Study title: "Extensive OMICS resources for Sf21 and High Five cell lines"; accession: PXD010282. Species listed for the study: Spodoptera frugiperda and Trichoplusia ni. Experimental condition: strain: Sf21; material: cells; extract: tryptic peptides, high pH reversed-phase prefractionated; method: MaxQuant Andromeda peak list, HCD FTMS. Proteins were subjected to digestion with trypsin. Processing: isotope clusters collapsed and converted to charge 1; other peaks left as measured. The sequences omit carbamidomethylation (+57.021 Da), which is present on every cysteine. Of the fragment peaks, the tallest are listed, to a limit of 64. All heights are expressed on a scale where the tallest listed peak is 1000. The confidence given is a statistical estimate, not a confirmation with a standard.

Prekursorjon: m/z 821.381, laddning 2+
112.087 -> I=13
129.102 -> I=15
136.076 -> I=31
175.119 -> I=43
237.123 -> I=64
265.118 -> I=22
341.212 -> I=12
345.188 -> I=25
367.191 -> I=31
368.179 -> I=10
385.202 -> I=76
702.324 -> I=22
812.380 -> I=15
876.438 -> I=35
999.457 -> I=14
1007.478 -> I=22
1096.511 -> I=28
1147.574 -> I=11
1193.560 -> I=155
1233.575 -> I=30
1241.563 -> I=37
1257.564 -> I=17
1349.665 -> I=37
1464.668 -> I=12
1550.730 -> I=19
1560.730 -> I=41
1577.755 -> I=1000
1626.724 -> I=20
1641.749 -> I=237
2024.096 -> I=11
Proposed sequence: MPRPPPAEMPESM(+15.99)R, 0.90
PTMs: oxidation on M13
Order taken from the database: M1-R3, P4-E8, P10-E11, S12-M13
Explained peaks: {"112.087": "immonium R-NH3", "175.119": "y1", "345.188": "y3-CH4SO", "367.191": "b3-H2O", "368.179": "b3-NH3", "385.202": "b3", "702.324": "y6-CH4SO", "812.380": "p-H2O^2", "876.438": "b8", "999.457": "y9-CH4SO", "1007.478": "b9", "1096.511": "y10-CH4SO", "1193.560": "y11-CH4SO", "1233.575": "b11", "1257.564": "y11", "1349.665": "y12-CH4SO", "1641.749": "p"}